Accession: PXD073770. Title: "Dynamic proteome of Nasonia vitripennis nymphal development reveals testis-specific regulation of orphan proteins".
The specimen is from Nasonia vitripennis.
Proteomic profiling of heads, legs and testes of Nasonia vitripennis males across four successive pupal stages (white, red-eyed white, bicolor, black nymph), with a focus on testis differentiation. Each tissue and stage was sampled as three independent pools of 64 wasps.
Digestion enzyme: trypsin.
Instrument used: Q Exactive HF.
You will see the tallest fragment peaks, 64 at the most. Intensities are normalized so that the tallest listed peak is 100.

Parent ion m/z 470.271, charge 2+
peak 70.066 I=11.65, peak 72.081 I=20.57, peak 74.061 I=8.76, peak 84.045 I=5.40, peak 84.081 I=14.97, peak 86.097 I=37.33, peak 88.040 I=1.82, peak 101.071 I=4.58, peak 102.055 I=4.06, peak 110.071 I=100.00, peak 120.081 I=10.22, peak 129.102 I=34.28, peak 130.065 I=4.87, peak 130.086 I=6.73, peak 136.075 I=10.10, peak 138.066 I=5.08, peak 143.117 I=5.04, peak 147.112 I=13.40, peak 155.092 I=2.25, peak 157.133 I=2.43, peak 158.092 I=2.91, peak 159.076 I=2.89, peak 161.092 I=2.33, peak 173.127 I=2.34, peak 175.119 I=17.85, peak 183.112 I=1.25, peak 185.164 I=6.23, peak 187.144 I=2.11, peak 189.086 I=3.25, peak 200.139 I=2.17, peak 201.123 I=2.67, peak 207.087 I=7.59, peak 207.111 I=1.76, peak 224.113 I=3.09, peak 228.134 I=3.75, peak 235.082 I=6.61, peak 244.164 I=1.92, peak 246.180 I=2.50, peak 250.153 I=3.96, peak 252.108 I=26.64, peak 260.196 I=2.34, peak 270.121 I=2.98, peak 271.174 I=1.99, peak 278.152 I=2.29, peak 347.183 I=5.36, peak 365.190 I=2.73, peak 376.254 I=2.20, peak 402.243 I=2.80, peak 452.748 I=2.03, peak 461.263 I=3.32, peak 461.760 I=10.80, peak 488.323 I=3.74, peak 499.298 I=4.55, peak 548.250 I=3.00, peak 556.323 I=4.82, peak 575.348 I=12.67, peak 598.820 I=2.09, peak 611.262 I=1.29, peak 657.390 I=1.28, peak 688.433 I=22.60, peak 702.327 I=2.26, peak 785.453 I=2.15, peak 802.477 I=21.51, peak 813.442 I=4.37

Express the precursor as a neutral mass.
Taking the proton mass 1.00728 off the m/z and then multiplying by 2 gives 938.527 Da.

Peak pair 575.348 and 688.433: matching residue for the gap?
Between the peaks lies a gap of 113.085, matching leucine or isoleucine (L/I), for which the residue mass is 113.084.

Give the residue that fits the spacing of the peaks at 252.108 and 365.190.
Delta = 113.082; match: leucine or isoleucine (L/I) (residue mass 113.084).

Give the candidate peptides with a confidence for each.
#1 HNLSSLIR (99%)

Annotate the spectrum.
110.071 [immonium H] | 86.097 [immonium L/I] | 252.108 [b2] | 688.433 [y6] | 802.477 [y7] | 175.119 [y1] | 575.348 [y5] | 461.760 [parent-NH3 2+] | 235.082 [b2-NH3] | 347.183 [b3-H2O] | 228.134 [internal NL] | 488.323 [y4] | 461.263 [parent-H2O 2+] | 224.113 [a2] | 158.092 [y1-NH3] | 365.190 [b3] | 201.123 [internal LS] | 173.127 [internal LS-CO] | 200.139 [internal NL-CO] | 785.453 [y7-NH3] | 271.174 [y2-NH3] | 183.112 [internal LS-H2O]

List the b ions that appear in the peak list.
b2 and b3.

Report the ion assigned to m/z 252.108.
At m/z 252.108 the ion is b2, which denotes the first 2 residues (HN), charge 1+.

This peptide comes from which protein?
Biopterin-dependent aromatic amino acid hydroxylase family profile domain-containing protein (A0A7M7H311), residues 199 to 206 (other genes whose proteins hold it: 1).